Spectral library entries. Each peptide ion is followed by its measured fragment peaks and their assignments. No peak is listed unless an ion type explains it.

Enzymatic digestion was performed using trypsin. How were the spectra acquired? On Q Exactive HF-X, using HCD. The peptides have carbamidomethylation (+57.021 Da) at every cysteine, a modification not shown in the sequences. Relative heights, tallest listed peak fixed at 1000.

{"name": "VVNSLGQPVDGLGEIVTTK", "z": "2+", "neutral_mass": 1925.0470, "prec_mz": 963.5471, "mz": [129.104, 147.115, 171.151, 199.147, 201.126, 202.085, 214.120, 248.164, 297.159, 313.191, 315.170, 349.212, 382.214, 396.231, 400.224, 414.240, 448.282, 485.318, 495.299, 513.310, 561.367, 570.337, 614.850, 680.384, 681.367, 698.392, 747.434, 917.542, 1032.570, 1228.694, 1339.724, 1413.777], "rel_int": [44, 60, 71, 105, 36, 69, 39, 54, 50, 111, 79, 156, 149, 93, 184, 94, 94, 79, 134, 118, 63, 60, 47, 52, 131, 116, 111, 153, 114, 1000, 56, 329], "annotation": ["y1-H2O", "y1", "a2", "b2", "internal SL", "internal NS", "internal VN", "y2", "internal NSL-H2O", "b3", "internal NSL", "y3", "b4-H2O", "internal LGQP", "b4", "internal VNSL", "y4", "a5", "b5-H2O", "b5", "y5", "b6", "y12++", "b7-H2O", "b7-NH3", "b7", "y7", "y9", "y10", "y12", "y13-NH3", "y14"]}
Estimated confidence: 0.99

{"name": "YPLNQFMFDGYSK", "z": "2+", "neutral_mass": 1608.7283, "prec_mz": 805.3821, "mz": [120.083, 129.104, 130.088, 136.078, 147.115, 183.152, 211.147, 216.137, 233.132, 234.149, 243.111, 261.127, 325.191, 356.197, 374.209, 397.213, 453.252, 454.236, 471.229, 488.255, 569.263, 600.321, 616.317, 715.335, 723.850, 724.349, 796.871, 847.378, 994.447, 1105.488, 1122.506, 1236.550, 1349.627, 1350.640], "rel_int": [120, 266, 119, 1000, 252, 315, 206, 92, 401, 450, 79, 442, 201, 62, 102, 70, 115, 441, 84, 128, 148, 62, 85, 81, 302, 351, 81, 224, 267, 71, 119, 272, 159, 170], "annotation": ["F immonium", "y1-H2O", "y1-NH3", "Y immonium", "y1", "internal PL-CO", "internal PL", "y2-H2O", "a2", "y2", "internal NQ", "b2", "internal PLN", "internal LNQ", "b3", "y3", "internal PLNQ", "y4", "b4-NH3", "b4", "y5", "internal PLNQF", "b5", "y12-NH3++", "y12++", "y12++ M+1", "precursor-NH3++", "y7", "y8", "y9-NH3", "y9", "y10", "y11", "y11 M+1"]}
Estimated confidence: 0.99

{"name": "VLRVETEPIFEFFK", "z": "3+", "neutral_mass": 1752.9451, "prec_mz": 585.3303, "mz": [102.057, 120.083, 129.104, 130.088, 147.115, 183.152, 185.167, 201.125, 211.147, 213.090, 213.162, 227.106, 229.121, 231.101, 277.122, 294.186, 340.713, 349.717, 358.218, 369.265, 405.234, 414.239, 424.192, 441.255, 453.761, 462.766, 464.259, 487.261, 498.311, 569.384, 570.299, 597.381, 634.330, 670.430, 680.417, 698.428, 717.369, 771.413, 799.479, 809.455, 827.472, 827.956, 830.457, 927.509, 1037.608], "rel_int": [278, 322, 146, 69, 134, 513, 163, 38, 171, 46, 59, 52, 50, 66, 116, 197, 72, 50, 56, 66, 77, 70, 139, 221, 43, 69, 517, 99, 45, 44, 150, 282, 87, 52, 259, 344, 840, 41, 247, 44, 1000, 71, 256, 613, 40], "annotation": ["E immonium", "F immonium", "y1-H2O", "y1-NH3", "y1", "internal PI-CO", "a2", "internal VE-CO", "internal PI", "internal ET-H2O", "b2", "internal EP", "internal VE", "internal ET", "internal FE", "y2", "b6-H2O++", "b6++", "internal PIF", "b3", "b7-H2O++", "b7++", "internal FEF", "y3", "b8-H2O++", "b8++", "y7++", "internal EPIF", "internal LRVE", "a5", "y4", "b5", "internal PIFEF", "a6", "b6-H2O", "b6", "y5", "y12++", "a7", "b7-H2O", "b7", "y13++", "y6", "y7", "b9"]}
Estimated confidence: 0.99